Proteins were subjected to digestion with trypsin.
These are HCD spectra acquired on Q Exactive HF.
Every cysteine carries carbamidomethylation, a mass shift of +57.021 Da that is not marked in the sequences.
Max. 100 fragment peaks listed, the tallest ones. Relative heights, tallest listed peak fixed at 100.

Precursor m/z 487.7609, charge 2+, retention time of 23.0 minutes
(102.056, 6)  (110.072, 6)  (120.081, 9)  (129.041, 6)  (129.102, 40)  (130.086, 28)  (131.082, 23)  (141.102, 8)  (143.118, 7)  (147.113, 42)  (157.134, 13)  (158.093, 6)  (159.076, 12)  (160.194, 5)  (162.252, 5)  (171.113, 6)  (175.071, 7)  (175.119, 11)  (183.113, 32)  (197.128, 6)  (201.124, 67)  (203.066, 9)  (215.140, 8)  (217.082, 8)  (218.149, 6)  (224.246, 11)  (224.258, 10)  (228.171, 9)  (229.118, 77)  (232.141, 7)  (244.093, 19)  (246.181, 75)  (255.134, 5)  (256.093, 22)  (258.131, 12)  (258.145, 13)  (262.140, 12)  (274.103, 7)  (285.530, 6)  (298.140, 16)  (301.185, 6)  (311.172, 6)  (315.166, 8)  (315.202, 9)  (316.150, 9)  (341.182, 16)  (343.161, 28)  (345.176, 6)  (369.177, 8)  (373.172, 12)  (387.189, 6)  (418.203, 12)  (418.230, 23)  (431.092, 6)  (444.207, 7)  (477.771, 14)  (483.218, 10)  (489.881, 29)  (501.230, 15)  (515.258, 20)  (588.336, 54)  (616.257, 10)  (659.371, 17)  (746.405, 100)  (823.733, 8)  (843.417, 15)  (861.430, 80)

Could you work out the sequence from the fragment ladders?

The neutral mass is 973.507 Da for the 2+ precursor at m/z 487.7609.

y fragments, read from the C-terminus, starting with one water and one proton (19.018):
y1 147.113: +128.095 = K
y2 246.181: +99.068 = V
y4 418.230: +172.049 = perhaps D + G (order unknown)
y6 588.336: +170.106 = perhaps A + V, or G + L/I (order unknown)
y7 659.371: +71.035 = A
y8 746.405: +87.034 = S
y9 861.430: +115.025 = D
Last y -> MH+ (whole peptide): 113.08 = L/I

b series, N-terminal end first, starting from the mass of a proton (1.007):
b2 229.118: +228.111 = perhaps D + L/I, or E + V, or M + P (order unknown)
b3 316.150: +87.032 = S
b4 387.189: +71.039 = A

Reading, N- to C-terminus: LDSA[170.106][172.049]VK (unresolved stretches are given as masses). Any L could be I.

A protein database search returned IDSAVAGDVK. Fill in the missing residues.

Gap 170.106 -> VA (170.106)
Gap 172.049 -> GD (172.048)
Total: 973.508 Da calculated, 973.507 Da from the precursor.

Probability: 0.99
Matched peaks: 147.113 [y1] | 246.181 [y2] | 418.230 [y4] | 588.336 [y6] | 659.371 [y7] | 746.405 [y8] | 861.430 [y9] | 229.118 [b2] | 316.150 [b3] | 387.189 [b4] | 129.102 [y1-H2O] | 130.086 [y1-NH3] | 228.171 [y2-H2O] | 843.417 [y9-H2O] | 298.140 [b3-H2O] | 369.177 [b4-H2O] | 201.124 [a2] | 131.082 [int. SA-CO] | 143.118 [int. AV-CO] | 159.076 [int. SA] | 171.113 [int. AV] | 175.071 [int. DS-CO] | 203.066 [int. DS] | 244.093 [int. AGD] | 256.093 [int. DSA-H2O] | 258.145 [int. SAV] | 274.103 [int. DSA] | 343.161 [int. VAGD] | 373.172 [int. DSAV]